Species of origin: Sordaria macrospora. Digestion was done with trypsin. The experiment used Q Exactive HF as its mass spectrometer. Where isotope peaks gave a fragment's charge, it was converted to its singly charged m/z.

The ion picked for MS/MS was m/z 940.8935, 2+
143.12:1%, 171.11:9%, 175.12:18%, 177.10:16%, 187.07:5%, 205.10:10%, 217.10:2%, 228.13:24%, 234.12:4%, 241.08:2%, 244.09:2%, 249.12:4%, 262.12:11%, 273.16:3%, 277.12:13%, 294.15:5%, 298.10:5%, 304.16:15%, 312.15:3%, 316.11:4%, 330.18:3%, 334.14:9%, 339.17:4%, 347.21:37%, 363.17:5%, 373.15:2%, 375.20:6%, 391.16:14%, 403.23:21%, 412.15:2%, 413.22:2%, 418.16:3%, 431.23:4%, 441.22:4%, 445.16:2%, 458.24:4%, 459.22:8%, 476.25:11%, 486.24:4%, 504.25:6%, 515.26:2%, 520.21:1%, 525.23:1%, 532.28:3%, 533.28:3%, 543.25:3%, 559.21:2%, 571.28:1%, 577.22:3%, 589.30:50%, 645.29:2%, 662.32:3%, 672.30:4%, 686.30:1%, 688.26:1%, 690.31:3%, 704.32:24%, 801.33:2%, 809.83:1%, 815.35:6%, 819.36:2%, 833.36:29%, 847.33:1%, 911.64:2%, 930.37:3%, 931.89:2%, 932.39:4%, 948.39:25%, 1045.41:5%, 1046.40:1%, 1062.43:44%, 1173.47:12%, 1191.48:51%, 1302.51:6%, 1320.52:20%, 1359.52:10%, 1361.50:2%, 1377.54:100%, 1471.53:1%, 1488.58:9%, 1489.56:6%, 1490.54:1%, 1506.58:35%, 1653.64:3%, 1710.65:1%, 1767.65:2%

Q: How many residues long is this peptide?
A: 17 amino acid residues.

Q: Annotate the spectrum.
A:
175.12 y1 +R
304.16 y2 +E
403.23 y3 +V
532.28 y4 +E
589.30 y5 +G
704.32 y6 +D
833.36 y7 +E
948.39 y8 +D
1062.43 y9 +N
1191.48 y10 +E
1320.52 y11 +E
1377.54 y12 +G
1506.58 y13 +E
1653.64 y14 +F
171.11 b2 +LG
228.13 b3 +G
375.20 b4 +F
504.25 b5 +E
690.31 b7 +GE
819.36 b8 +E
815.35 y7-H2O
1045.41 y9-NH3
1173.47 y10-H2O
1302.51 y11-H2O
1359.52 y12-H2O
1488.58 y13-H2O
1489.56 y13-NH3
847.33 y15-NH3++
486.24 b5-H2O
672.30 b7-H2O
143.12 a2
347.21 a4
476.25 a5
662.32 a7
931.89 precursor-H2O++
932.39 precursor-NH3++
177.10 internal-GF-CO
187.07 internal-EG
205.10 internal-GF
244.09 internal-EN
249.12 internal-FE-CO
262.12 internal-GGF
277.12 internal-FE
298.10 internal-EGE-H2O
316.11 internal-EGE
334.14 internal-GFE
391.16 internal-GGFE
445.16 internal-EGEE

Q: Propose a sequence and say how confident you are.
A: LGGFEGEENDEDGEVER
Assignment confidence: near certain, 99%

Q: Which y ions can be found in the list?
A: y1, y2, y3, y4, y5, y6, y7, y8, y9, y10, y11, y12, y13 and y14.